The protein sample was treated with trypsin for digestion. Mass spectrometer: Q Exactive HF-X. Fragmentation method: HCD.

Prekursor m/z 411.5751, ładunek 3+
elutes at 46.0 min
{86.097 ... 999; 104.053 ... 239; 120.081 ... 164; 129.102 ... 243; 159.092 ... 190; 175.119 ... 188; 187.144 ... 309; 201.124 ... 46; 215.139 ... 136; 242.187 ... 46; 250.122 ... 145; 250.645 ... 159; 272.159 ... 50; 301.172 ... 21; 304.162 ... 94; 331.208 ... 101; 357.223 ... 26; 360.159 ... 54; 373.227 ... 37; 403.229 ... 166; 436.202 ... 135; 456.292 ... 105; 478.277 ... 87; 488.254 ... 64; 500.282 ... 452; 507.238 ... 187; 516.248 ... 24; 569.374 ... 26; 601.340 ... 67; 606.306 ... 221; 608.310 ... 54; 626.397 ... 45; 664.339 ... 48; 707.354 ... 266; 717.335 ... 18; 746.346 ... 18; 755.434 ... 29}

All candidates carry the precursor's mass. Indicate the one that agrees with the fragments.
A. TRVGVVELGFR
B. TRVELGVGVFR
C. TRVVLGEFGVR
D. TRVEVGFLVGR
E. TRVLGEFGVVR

TRVVLGEFGVR, labeled C.

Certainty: very high
Ion assignments:
m/z 175.119: y1
m/z 331.208: y3
m/z 478.277: y4
m/z 304.162: y5^2
m/z 664.339: y6
m/z 357.223: b3
m/z 456.292: b4
m/z 569.374: b5
m/z 626.397: b6
m/z 755.434: b7
m/z 86.097: Imm-L/I
m/z 120.081: Imm-F
Probable co-eluting peptide: ITVAWCK (2+), giving b2 215.139, y2 250.122, y3 436.202, y4 507.238, y5 606.306, y6 707.354